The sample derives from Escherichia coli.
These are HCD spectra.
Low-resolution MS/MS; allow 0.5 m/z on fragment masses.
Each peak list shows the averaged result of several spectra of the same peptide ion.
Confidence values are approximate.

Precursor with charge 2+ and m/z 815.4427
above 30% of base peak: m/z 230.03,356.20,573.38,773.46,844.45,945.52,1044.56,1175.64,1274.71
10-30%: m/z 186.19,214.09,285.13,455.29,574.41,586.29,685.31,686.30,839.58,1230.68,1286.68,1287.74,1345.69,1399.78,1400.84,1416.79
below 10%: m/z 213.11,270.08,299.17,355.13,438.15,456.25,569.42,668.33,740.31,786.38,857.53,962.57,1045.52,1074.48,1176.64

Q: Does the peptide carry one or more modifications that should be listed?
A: No, none.

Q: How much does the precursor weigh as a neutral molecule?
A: Take the m/z, subtract 1.00728, multiply what remains by 2, and you get 1628.871 Da.

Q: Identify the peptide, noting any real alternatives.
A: NVAAVMVTASLPPFGR
Posterior probability: 0.99

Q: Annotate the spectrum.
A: a2+ (186.19); b2+ (214.09); b3+ (285.13); b4+ (356.20); b5-NH3+ (438.15); b5+ (455.29); b5+ iso1 (456.25); b6-NH3+ (569.42); y5+ (573.38); y5+ iso1 (574.41); b6+ (586.29); b7-NH3+ (668.33); b7+ (685.31); y6+ (686.30); y7+ (773.46); b8+ (786.38); b9-H2O+ (839.58); y8+ (844.45); b9+ (857.53); y9+ (945.52); y10+ (1044.56); y10+ iso1 (1045.52); y11+ (1175.64); y11+ iso1 (1176.64); y12+ (1274.71); y13+ (1345.69); y14-NH3+ (1399.78); y14+ (1416.79)

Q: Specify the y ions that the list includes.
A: y5, y6, y7, y8, y9, y10, y11, y12, y13 and y14.

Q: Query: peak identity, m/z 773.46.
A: The ion y7+ accounts for m/z 773.46: the last 7 residues (SLPPFGR), charge 1+.

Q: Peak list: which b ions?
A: b2, b3, b4, b5, b6, b7, b8 and b9.

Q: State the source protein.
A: Flagellar P-ring protein (flgI, P0A6S3), residues 83 to 98.